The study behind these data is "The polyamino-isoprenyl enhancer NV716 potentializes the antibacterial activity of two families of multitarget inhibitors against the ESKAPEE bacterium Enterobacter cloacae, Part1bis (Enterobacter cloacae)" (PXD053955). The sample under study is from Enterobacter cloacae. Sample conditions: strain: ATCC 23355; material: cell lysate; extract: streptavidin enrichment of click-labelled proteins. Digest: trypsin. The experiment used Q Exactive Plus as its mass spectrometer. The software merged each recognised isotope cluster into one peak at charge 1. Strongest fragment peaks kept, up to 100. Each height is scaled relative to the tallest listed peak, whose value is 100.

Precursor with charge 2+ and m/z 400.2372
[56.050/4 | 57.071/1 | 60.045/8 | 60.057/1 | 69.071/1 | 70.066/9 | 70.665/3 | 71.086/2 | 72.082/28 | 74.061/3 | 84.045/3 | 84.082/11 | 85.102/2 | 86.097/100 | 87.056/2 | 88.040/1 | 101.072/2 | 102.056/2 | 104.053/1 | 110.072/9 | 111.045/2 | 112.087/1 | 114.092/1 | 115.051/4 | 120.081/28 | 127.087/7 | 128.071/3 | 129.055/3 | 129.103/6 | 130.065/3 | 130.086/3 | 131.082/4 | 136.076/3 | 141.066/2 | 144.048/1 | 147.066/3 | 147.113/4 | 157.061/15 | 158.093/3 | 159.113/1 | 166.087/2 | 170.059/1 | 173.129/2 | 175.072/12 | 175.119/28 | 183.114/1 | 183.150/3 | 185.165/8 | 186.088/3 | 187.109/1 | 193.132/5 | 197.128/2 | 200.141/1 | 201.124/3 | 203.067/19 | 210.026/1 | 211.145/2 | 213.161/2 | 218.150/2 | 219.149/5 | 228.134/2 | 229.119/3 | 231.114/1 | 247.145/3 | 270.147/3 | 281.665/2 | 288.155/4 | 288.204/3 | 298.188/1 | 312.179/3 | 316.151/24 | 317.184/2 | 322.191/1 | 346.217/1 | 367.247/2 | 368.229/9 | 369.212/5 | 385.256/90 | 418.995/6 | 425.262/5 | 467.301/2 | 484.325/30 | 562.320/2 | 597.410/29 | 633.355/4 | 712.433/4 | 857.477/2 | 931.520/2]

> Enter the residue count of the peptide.
Residue count: 7.

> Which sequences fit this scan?
SDLVPIR [firm]

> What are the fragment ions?
60.045 a1, 70.066 Imm-P, 72.082 Imm-V, 86.097 Imm-L/I, 88.040 Imm-D, 112.087 Imm-R-NH3, 158.093 y1-NH3, 175.072 a2, 175.119 y1, 183.150 int. PI-CO, 185.165 int. LV-CO, 197.128 int. VP, 201.124 int. DL-CO, 203.067 b2, 211.145 int. PI, 213.161 int. LV, 229.119 int. DL, 288.155 a3, 288.204 y2, 316.151 b3, 367.247 y3-H2O, 368.229 y3-NH3, 385.256 y3, 467.301 y4-NH3, 484.325 y4, 597.410 y5, 712.433 y6